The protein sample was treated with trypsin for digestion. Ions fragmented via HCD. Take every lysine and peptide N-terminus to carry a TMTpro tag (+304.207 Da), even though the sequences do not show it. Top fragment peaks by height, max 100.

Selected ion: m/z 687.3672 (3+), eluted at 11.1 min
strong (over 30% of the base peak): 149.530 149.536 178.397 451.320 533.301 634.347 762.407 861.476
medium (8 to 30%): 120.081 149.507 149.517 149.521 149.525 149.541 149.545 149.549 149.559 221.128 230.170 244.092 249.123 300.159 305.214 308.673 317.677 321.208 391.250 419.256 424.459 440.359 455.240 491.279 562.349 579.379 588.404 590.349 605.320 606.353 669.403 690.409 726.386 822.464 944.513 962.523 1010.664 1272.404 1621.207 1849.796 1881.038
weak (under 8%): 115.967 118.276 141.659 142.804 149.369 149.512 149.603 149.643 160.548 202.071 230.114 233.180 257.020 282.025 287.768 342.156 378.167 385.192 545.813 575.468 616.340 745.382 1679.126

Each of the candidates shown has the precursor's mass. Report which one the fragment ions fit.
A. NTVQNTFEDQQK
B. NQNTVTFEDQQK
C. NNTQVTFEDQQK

C, namely NNTQVTFEDQQK. Compare the matched b and y ions: 6 for A, 7 for B and 9 for C.

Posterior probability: 99%
Peak annotations: y1 451.320 | y2 579.379 | y4 822.464 | b1 419.256 | b2 533.301 | b3 634.347 | b4 762.407 | b5 861.476 | b6 962.523 | y2-NH3 562.349 | y3-NH3 690.409 | b3-H2O 616.340 | b4-NH3 745.382 | b6-H2O 944.513 | a3 606.353 | int. TFE 378.167 | immonium F 120.081 | whole tag 305.214